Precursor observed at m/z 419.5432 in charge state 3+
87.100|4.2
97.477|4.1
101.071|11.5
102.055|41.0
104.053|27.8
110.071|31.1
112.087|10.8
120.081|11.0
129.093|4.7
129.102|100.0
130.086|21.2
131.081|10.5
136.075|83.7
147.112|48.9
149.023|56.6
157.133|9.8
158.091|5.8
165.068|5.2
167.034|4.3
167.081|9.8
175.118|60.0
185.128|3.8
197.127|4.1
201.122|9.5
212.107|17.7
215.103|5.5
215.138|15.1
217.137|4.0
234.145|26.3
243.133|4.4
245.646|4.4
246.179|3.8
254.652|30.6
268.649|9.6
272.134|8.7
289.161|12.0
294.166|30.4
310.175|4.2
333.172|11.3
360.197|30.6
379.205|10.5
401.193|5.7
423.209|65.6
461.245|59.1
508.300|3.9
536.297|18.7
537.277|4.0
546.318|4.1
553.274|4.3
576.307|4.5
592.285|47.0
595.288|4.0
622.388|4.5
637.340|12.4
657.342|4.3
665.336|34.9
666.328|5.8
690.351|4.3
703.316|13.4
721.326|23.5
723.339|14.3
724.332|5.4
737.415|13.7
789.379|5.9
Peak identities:
mz,ion
175.12,y1 +R
289.16,y2 +N
360.20,y3 +A
461.25,y4 +T
592.29,y5 +M
721.33,y6 +E
294.17,b2 +RH
423.21,b3 +E
212.11,b3(2+)
536.30,b4 +I
268.65,b4(2+)
665.34,b5 +E
333.17,b5(2+)
158.09,y1-17
272.13,y2-17
703.32,y6-18
508.30,a4
637.34,a5
215.14,internal-EI-28
243.13,internal-EI
102.06,imm E
104.05,imm M
110.07,imm H
112.09,imm R-17
Top candidate: RHEIEMTANR
Confidence: high, 99%
Modifications: none
Molecular formula: C50H85N19O17S
Precursor mass error: -1.1 ppm
Share of listed intensity explained: 51%
Backbone bonds with an ion: 8 of 9
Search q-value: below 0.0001
Protein match: mRNA cap guanine-N(7) methyltransferase (ABD1, P32783)
Location: 105-114
Taxon: Saccharomyces cerevisiae
Measured neutral mass: 1255.608 Da
Stretches of unproven order: R1-H2

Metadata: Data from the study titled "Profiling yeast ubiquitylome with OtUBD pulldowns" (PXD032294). Sample source (organism): Saccharomyces cerevisiae. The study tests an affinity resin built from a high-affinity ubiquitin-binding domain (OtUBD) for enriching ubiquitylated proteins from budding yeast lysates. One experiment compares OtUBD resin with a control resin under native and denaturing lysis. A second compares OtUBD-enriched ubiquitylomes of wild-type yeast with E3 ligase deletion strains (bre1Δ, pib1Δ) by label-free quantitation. Conditions of this sample: material: whole cell lysate, affinity pulldown eluate; medium: YPD; time: mid-exponential phase. Peptides were produced with trypsin as the protease. Spectra from Q Exactive.